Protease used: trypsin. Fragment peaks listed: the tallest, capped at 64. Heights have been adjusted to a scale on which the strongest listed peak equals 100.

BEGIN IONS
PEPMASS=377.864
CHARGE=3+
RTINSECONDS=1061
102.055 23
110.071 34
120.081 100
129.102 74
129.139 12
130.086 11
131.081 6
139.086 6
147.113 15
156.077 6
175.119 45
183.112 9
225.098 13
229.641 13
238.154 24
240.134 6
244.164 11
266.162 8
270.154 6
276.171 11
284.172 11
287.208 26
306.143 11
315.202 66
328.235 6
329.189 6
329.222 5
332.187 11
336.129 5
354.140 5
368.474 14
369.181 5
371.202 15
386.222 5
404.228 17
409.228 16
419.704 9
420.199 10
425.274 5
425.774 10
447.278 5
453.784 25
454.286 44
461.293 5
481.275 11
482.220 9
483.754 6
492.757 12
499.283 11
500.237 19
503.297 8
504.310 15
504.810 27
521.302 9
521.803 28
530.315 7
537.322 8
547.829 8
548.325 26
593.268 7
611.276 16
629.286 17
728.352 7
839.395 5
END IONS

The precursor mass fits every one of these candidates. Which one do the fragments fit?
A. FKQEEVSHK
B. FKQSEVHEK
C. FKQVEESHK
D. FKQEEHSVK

FKQVEESHK, listed as C.

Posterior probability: 99%
Fragment assignments:
Imm-F: 120.081
y1-H2O: 129.102
Imm-H: 110.071
Imm-E: 102.055
y4: 500.237
b3: 404.228
y5: 629.286
y5-H2O: 611.276
y3: 371.202
y1: 147.113
y8++: 492.757
y5-H2O++: 306.143
b2: 276.171
y1-NH3: 130.086
y2: 284.172
y7-NH3++: 420.199
y7-H2O++: 419.704
y2-H2O: 266.162
b4: 503.297
y6: 728.352
y8-H2O++: 483.754
y7-NH3: 839.395
int ESH: 354.140
int ESH-H2O: 336.129
b3-H2O: 386.222